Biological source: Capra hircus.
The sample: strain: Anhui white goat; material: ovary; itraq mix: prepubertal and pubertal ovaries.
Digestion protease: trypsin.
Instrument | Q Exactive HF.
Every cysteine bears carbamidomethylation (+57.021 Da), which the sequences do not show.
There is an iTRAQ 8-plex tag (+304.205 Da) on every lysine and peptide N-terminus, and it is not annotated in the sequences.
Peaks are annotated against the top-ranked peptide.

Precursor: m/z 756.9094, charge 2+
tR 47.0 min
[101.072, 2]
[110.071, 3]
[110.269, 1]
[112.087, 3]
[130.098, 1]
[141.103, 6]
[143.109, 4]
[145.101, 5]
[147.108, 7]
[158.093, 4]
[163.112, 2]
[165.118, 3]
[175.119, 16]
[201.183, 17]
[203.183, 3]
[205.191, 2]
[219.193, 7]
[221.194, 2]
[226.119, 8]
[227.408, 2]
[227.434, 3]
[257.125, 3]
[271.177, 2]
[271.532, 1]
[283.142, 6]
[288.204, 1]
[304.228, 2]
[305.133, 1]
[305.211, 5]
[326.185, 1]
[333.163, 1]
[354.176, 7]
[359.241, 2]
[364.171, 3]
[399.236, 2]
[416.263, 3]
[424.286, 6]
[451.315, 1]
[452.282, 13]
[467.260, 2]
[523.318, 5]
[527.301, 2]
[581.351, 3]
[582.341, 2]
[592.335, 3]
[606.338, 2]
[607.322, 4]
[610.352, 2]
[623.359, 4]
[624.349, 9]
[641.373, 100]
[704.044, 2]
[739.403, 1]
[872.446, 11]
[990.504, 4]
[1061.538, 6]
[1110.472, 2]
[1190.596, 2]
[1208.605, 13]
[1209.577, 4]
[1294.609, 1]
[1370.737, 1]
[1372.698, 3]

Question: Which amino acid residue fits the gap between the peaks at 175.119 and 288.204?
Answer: With a residue mass of 113.084, leucine or isoleucine (L/I) matches the gap of 113.085.

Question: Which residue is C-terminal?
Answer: Arginine, R.

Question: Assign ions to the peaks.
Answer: 175.119 y1 +R, 288.204 y2 +L, 359.241 y3 +A, 416.263 y4 +G, 641.373 y6 +PQ, 990.504 y9 +SFD, 1061.538 y10 +A, 452.282 b1 +F, 523.318 b2 +A, 610.352 b3 +S, 872.446 b5 +FD, 158.093 y1-NH3, 271.177 y2-NH3, 399.236 y4-NH3, 527.301 y5-NH3, 624.349 y6-NH3, 592.335 b3-H2O, 739.403 b4-H2O, 424.286 a1, 226.119 int PQ, 257.125 int QGA, 283.142 int PQG, 354.176 int PQGA, 467.260 int PQGAL, 101.072 immonium Q, 112.087 immonium R-NH3, 305.211 whole tag

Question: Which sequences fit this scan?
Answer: FASFDPQGALR (99%)

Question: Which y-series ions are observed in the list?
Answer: y1, y2, y3, y4, y6, y9 and y10.

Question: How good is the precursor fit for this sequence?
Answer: The error is +0.2 ppm, given a calculated m/z of 756.9092.